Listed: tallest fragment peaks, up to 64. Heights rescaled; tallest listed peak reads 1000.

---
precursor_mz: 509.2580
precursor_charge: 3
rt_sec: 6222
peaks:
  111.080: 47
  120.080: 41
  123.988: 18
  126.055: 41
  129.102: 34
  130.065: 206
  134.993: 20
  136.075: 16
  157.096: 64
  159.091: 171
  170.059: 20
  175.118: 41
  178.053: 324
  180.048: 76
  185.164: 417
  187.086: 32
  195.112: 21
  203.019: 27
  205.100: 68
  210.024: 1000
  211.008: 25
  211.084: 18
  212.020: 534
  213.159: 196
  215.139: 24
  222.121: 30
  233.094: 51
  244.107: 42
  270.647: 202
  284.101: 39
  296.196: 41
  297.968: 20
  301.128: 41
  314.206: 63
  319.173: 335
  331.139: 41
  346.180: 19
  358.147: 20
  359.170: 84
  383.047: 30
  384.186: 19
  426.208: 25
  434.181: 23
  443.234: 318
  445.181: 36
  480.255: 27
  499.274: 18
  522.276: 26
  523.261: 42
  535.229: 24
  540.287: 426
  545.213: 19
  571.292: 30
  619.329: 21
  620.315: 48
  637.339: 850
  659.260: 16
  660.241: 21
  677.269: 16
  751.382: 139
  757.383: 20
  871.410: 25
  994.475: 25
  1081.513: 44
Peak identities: 175.118 (y1 +R), 346.180 (y3 +GN), 443.234 (y4 +P), 222.121 (y4++), 540.287 (y5 +P), 270.647 (y5++), 637.339 (y6 +P), 319.173 (y6++), 751.382 (y7 +N), 994.475 (y9 +GW), 1081.513 (y10 +S), 213.159 (b2 +VL), 314.206 (b3 +T), 426.208 (y4-NH3), 523.261 (y5-NH3), 620.315 (y6-NH3), 296.196 (b3-H2O), 571.292 (b6-H2O), 871.410 (b8-H2O), 185.164 (a2), 195.112 (internal PP), 205.100 (internal TM-CO), 215.139 (internal LT), 233.094 (internal TM), 244.107 (internal GW), 301.128 (internal WN), 331.139 (internal SGW), 358.147 (internal GWN), 445.181 (internal SGWN), 159.091 (W immonium)
Suggested sequence: VLTMSGWNPPPGNR [very high]
Formula: C67H104N20O19S | Intensity explained: 56% | Backbone bonds with an ion: 10 of 13 | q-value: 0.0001

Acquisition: Organisms in this study: Homo sapiens and Mus musculus. Digestion of the proteins employed trypsin. Tandem mass spectra were obtained on Q Exactive.